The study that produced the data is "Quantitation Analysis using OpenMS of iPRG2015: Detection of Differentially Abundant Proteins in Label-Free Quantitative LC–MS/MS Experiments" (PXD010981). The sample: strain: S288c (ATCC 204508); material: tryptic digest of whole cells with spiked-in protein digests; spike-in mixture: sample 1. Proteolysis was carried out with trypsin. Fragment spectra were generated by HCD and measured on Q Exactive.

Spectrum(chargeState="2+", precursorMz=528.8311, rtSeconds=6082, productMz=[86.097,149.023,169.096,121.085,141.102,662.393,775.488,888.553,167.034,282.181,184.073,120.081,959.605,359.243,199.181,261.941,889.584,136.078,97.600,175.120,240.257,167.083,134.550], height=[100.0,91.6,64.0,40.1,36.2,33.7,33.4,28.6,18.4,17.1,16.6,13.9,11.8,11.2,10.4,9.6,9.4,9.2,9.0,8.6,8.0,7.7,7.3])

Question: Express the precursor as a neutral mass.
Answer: It comes to 1055.648 Da, via (m/z − 1.00728) × 2.

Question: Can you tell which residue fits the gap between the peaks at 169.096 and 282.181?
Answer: With a residue mass of 113.084, leucine or isoleucine (L/I) matches the gap of 113.085.

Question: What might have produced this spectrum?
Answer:
- PALLFNLIR, 99%

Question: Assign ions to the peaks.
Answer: {"86.097": "immonium L/I", "120.081": "immonium F", "141.102": "a2", "169.096": "b2", "175.120": "y1", "282.181": "b3", "662.393": "y5", "775.488": "y6", "888.553": "y7", "959.605": "y8"}

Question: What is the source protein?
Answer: ATP-dependent RNA helicase DRS1 (DRS1, P32892), residues 464 to 472.

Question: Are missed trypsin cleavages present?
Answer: No site was missed.

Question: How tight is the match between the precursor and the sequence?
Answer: Calculated m/z 528.8319 implies an error of -1.4 ppm.

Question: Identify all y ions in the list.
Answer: y1, y5, y6, y7 and y8.